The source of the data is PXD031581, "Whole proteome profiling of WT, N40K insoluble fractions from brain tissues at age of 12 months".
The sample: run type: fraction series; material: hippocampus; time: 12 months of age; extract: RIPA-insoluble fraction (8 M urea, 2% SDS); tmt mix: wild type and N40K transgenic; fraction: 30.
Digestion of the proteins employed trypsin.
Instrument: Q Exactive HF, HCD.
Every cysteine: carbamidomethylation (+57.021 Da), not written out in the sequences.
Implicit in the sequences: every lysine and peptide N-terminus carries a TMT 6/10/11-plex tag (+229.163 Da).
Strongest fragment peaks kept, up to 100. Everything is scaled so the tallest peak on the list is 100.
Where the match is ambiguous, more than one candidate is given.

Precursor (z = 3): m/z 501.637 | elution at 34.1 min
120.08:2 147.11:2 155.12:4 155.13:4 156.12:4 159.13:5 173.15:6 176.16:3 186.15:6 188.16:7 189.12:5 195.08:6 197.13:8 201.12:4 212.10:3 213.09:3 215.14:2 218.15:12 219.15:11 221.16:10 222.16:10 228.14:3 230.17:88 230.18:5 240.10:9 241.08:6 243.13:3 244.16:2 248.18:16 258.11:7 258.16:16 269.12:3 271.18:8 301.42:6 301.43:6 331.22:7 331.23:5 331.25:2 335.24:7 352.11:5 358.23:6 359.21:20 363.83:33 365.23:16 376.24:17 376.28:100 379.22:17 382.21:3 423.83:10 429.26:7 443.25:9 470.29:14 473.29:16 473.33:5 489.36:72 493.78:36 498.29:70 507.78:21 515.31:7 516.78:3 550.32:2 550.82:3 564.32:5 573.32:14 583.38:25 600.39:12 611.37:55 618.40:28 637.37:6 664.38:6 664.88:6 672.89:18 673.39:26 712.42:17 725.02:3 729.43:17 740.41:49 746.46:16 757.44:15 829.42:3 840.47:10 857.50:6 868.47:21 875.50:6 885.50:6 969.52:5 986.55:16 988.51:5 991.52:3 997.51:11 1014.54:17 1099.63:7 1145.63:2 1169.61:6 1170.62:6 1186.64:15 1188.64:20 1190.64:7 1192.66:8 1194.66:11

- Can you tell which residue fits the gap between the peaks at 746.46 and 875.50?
  The step is 129.04; glutamate (E) has residue mass 129.04 and matches it.

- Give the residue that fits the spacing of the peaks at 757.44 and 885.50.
  Spacing 128.06 -> glutamine (Q), residue mass 128.06.

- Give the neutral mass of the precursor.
  Computed: 1501.889 Da. Method: (m/z − 1.00728) × 3.

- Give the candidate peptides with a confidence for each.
  ERLEQELK (prob. 99%)

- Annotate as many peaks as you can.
  y1 at 376.28; y2 at 489.36; y3 at 618.40; y4 at 746.46; y5 at 875.50; b1 at 359.21; b2 at 515.31; b2^2 at 258.16; b4 at 757.44; b4^2 at 379.22; b5 at 885.50; b5^2 at 443.25; b6 at 1014.54; b6^2 at 507.78; b7^2 at 564.32; y3-18 at 600.39; y4-17 at 729.43; y5-18 at 857.50; b2-17 at 498.29; b3-17 at 611.37; b4-17 at 740.41; b5-17 at 868.47; b6-17 at 997.51; a1 at 331.22; a6 at 986.55; LE-28 internal at 215.14; EQ-18 internal at 240.10; LE internal at 243.13; EQ internal at 258.11; cleaved tag at 230.17

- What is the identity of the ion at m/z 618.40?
  Ion y3 is the peak at m/z 618.40: the last 3 residues (ELK), charge 1+.

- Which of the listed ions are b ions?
  b1, b2, b4, b5, b6 and b7.

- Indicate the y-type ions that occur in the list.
  y1, y2, y3, y4 and y5.

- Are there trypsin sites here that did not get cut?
  1 found, after R2.